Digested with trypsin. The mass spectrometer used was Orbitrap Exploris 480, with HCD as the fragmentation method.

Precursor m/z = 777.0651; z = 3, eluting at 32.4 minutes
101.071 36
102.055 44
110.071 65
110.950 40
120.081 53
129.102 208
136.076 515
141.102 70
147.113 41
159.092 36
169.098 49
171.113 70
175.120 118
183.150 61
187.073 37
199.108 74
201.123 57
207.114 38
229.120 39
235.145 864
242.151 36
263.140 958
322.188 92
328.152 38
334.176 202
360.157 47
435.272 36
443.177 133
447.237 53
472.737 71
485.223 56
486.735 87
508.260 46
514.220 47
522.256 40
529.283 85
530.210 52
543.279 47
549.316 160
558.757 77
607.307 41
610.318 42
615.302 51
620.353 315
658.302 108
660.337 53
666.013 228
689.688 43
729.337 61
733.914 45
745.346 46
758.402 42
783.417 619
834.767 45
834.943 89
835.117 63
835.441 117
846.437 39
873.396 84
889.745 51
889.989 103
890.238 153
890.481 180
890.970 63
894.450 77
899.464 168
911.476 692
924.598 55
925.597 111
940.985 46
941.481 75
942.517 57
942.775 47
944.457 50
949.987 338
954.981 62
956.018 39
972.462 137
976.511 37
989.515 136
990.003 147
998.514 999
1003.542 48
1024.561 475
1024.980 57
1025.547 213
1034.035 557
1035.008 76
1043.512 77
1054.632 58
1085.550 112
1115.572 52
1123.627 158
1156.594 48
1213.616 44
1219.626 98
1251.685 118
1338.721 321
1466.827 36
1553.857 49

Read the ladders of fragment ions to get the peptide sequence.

The precursor sits at m/z 777.0651 with charge 3+, so the neutral mass is 2328.173 Da.

y series read C-terminus first; origin at water plus a proton (19.018):
y1 175.120: +156.102 = R
y2 322.188: +147.068 = F
y3 435.272: +113.084 = L/I
y4 549.316: +114.044 = N
y5 620.353: +71.037 = A
y6 783.417: +163.064 = Y
y7 911.476: +128.059 = Q
y8 1024.561: +113.085 = L/I
y9 1123.627: +99.066 = V
y10 1251.685: +128.058 = Q
y11 1338.721: +87.036 = S
y12 1466.827: +128.106 = K
y13 1553.857: +87.030 = S
Whole peptide (MH+) minus the last y ion: 775.32 = an unread stretch

b series, N-terminal end first, starting from the mass of a proton (1.007):
b2 263.140: +262.133 = a gap consistent with V + Y
b3 334.176: +71.036 = A

Given the precursor mass, the b ion at 334.176 and the y ion at 1553.857 break bonds that are 442.16 apart: an unread stretch

The steps fix [262.133 Da]A[442.16 Da]SKSQVLQYANLFR, where a mass stands for residues that they leave open. Any L could be I.

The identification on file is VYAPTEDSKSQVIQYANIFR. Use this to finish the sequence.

262.133 Da is VY, whose residues add up to 262.132.
442.16 Da is PTED, whose residues add up to 442.170.
Total: 2328.175 Da calculated, 2328.173 Da from the precursor.

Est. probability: 99%
Ions assigned: 101.071 immonium Q; 102.055 immonium E; 120.081 immonium F; 136.076 immonium Y; 141.102 internal AP-CO; 169.098 internal AP; 171.113 internal PT-CO; 175.120 y1+; 199.108 internal PT; 235.145 a2+; 242.151 internal IQ; 263.140 b2+; 322.188 y2+; 328.152 internal PTE; 334.176 b3+; 435.272 y3+; 443.177 internal PTED; 530.210 internal PTEDS; 549.316 y4+; 620.353 y5+; 658.302 internal PTEDSK; 666.013 y17+++; 689.688 y18+++; 733.914 y12++; 783.417 y6+; 834.943 y14++; 835.441 y14++ isotope; 894.450 y7-NH3+; 899.464 y15++; 911.476 y7+; 940.985 y16-H2O++; 941.481 y16-NH3++; 949.987 y16++; 989.515 y17-H2O++; 990.003 y17-NH3++; 998.514 y17++; 1024.561 y8+; 1034.035 y18++; 1115.572 y19++; 1123.627 y9+; 1251.685 y10+; 1338.721 y11+; 1466.827 y12+; 1553.857 y13+